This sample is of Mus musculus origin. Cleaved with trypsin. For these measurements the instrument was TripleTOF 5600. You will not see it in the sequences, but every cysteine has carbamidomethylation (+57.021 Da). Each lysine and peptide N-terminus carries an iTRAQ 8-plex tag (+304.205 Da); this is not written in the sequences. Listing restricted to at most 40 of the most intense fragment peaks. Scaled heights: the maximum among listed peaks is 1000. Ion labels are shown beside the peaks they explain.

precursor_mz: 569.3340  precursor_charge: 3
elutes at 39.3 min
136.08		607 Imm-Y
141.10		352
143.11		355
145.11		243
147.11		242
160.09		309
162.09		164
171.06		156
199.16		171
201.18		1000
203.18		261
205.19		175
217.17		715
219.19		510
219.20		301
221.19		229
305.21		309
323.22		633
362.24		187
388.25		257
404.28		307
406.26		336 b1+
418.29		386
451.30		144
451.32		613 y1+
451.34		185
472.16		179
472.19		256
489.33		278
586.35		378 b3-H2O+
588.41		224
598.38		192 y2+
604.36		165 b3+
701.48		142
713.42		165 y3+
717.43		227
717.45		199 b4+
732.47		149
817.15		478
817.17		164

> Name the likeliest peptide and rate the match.
#1 TPTLYLDFK 0.99